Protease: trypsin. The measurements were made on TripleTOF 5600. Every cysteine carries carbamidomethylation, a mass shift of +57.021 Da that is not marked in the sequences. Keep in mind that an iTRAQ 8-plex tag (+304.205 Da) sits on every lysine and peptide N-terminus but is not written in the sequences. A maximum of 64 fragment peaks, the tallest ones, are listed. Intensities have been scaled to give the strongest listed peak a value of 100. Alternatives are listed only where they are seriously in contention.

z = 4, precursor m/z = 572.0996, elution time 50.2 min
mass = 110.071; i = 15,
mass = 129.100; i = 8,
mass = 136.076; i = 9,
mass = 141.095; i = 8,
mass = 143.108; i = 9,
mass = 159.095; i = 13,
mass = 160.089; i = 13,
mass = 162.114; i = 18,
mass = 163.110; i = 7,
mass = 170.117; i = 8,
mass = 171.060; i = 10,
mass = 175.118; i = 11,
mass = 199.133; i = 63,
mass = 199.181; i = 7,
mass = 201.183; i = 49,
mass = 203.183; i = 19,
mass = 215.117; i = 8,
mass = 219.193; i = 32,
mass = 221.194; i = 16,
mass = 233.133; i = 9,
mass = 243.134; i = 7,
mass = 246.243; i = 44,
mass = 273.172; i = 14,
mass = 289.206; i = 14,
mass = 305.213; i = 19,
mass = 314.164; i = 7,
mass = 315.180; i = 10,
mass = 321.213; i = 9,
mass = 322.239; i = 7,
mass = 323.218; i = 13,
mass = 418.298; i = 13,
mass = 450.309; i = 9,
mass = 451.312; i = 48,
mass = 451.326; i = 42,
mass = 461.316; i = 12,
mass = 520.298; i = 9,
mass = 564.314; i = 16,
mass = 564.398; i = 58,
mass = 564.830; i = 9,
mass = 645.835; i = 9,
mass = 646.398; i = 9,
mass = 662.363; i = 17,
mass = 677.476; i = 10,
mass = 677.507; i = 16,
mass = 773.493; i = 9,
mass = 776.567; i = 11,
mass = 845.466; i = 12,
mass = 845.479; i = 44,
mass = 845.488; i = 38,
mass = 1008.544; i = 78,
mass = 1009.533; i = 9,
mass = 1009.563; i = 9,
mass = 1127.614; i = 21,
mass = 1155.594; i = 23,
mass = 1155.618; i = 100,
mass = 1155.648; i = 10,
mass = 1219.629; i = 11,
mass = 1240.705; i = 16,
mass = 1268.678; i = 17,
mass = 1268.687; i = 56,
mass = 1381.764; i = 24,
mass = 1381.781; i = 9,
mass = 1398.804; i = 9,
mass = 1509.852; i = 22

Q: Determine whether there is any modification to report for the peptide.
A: The answer is no.

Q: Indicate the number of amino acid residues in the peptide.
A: It contains 14 residues.

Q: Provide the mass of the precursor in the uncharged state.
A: Evaluating 4 × (m/z − 1.00728) gives 2284.369 Da.

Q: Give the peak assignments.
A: 451.312 = y1 | 564.398 = y2 | 677.476 = y3 | 776.567 = y4 | 461.316 = b1 | 845.479 = b5 | 1008.544 = b6 | 1155.618 = b7 | 1268.687 = b8 | 1381.781 = b9 | 1509.852 = b10 | 273.172 = b2-NH3++ | 1127.614 = a7 | 1240.705 = a8 | 136.076 = immonium Y | 305.213 = cleaved tag

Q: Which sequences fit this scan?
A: RTAPDYFLLQVLLK - very strong, 99%

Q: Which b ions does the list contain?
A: b1, b5, b6, b7, b8, b9 and b10.

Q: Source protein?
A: SUMO-activating enzyme subunit 1 (Sae1, Q9R1T2), residues 239 to 252.

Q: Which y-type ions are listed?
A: y1, y2, y3 and y4.

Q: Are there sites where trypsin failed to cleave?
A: missed=1; after R1.